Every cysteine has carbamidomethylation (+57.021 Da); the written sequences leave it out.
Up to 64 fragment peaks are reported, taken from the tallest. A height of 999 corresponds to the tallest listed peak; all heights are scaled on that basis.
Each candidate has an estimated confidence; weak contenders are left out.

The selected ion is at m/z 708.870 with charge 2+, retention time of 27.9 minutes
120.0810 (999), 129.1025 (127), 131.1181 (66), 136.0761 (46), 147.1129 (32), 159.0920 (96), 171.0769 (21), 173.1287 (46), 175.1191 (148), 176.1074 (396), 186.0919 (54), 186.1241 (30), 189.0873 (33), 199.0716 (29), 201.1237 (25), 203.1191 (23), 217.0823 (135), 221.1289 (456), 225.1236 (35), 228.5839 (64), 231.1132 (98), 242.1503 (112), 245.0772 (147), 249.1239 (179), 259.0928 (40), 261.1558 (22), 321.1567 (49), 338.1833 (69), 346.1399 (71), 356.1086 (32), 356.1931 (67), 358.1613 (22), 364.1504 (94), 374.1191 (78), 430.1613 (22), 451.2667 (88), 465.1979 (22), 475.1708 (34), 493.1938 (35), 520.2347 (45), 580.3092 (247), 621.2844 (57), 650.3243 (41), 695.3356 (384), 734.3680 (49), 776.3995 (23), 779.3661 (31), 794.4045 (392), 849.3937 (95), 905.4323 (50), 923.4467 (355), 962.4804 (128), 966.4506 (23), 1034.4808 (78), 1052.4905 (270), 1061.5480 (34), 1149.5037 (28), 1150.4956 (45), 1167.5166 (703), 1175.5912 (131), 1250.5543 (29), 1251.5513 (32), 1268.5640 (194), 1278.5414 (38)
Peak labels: y(1)+ +K = 147.1129, y(2)+ +N = 261.1558, y(5)+ +GSD = 520.2347, y(6)+ +T = 621.2844, y(7)+ +L = 734.3680, y(8)+ +D = 849.3937, y(9)+ +L = 962.4804, y(10)+ +V = 1061.5480, y(11)+ +N = 1175.5912, b(2)+ +LQ = 242.1503, b(3)+ +N = 356.1931, y(1)-H2O+ = 129.1025, b(2)-NH3+ = 225.1236, b(3)-H2O+ = 338.1833
ID: LQNVLDLTGSDNK [probable]
PTMs: none
Chemical formula: C59H101N17O23
Cleavages seen: 9 of 12
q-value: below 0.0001
Protein: Centriolin (CNTRL, Q7Z7A1)
Location: 1094-1106
Organism: Homo sapiens
Precursor neutral mass: 1415.725 Da

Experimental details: Origin (species): Homo sapiens. Recorded for this sample: material: stress granule immunoprecipitate; genotype: FUS wild type; treatment: anti-GFP pull-down (GFP-G3BP1); stress: sodium arsenite 0.5 mM. Protease used: trypsin. The peptide ions were fragmented by HCD; the mass spectrometer was Orbitrap Exploris 480.